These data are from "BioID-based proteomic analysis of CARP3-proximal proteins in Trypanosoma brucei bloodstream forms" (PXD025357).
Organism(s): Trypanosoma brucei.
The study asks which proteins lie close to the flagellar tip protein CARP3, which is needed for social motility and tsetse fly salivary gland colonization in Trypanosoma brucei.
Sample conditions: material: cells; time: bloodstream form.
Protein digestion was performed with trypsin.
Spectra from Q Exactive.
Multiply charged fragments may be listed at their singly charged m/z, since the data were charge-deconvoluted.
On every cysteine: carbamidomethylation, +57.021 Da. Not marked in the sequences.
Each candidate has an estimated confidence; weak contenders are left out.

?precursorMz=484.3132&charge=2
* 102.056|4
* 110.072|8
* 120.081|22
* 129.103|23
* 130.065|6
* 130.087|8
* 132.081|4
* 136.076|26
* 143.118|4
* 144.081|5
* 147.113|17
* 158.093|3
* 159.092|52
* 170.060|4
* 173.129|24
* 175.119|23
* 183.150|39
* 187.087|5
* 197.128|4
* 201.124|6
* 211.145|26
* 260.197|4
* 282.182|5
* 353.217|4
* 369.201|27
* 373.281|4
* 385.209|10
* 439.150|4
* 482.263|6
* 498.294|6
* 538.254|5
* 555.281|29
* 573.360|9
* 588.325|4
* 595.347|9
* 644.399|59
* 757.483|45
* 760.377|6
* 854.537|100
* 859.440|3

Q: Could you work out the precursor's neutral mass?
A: By the relation M = (m/z − 1.00728) × 2, M is 966.612 Da.

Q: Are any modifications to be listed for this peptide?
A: No modifications to list.

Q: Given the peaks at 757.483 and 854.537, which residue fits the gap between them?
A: The interval measures 97.054 and matches proline (P), residue mass 97.053.

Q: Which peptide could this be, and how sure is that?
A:
  IPLAAELLK: 0.99

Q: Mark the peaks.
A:
  102.056 E immonium
  129.103 y_1-H2O
  130.087 y_1-NH3
  147.113 y_1
  183.150 a_2
  211.145 b_2
  260.197 y_2
  282.182 PLA internal
  353.217 PLAA internal
  373.281 y_3
  385.209 LAAE internal
  482.263 PLAAE internal
  573.360 y_5
  595.347 b_6
  644.399 y_6
  757.483 y_7
  854.537 y_8

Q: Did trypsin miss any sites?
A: No site was missed.

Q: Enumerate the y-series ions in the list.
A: y1, y2, y3, y5, y6, y7 and y8.

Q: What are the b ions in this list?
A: b2 and b6.